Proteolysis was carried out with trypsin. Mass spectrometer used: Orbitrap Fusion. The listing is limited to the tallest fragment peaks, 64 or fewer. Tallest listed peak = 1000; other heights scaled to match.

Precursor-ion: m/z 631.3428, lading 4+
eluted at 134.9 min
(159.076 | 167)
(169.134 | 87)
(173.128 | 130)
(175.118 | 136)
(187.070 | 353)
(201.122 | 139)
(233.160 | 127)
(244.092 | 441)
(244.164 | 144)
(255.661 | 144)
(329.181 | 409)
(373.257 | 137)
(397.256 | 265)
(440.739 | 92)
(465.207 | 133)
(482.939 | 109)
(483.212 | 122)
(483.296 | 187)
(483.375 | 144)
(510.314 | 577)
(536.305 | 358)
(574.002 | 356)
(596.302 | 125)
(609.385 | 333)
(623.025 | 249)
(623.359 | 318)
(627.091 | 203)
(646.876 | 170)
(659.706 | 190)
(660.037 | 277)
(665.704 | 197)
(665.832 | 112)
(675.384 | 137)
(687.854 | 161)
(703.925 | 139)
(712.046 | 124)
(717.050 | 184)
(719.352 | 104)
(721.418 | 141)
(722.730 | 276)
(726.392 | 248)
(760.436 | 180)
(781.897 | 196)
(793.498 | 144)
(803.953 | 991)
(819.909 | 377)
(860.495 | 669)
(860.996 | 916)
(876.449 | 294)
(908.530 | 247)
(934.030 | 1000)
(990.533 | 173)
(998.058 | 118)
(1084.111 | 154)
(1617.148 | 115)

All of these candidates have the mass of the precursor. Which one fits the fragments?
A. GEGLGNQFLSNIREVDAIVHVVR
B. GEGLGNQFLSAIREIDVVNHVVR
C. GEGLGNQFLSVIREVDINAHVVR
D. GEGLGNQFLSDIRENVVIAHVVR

A
b and y ions matched: 21 for A, 16 for B, 16 for C and 18 for D.

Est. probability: 99%
Ion assignments:
y1	175.118
y3	373.257
y4	510.314
y4^2+	255.661
y5	609.385
y7	793.498
y7^2+	397.256
y8	908.530
y11^2+	646.876
y13^2+	760.436
y14^2+	803.953
y14^3+	536.305
y15^2+	860.495
y15^3+	574.002
y16^2+	934.030
y16^3+	623.025
y17^2+	998.058
y17^3+	665.704
y19^3+	722.730
b2	187.070
b3	244.092
a2	159.076
precursor-NH3^4+	627.091
internal LS-CO	173.128
internal LS	201.122
y16^3+ isotope	623.359
y15^2+ isotope	860.996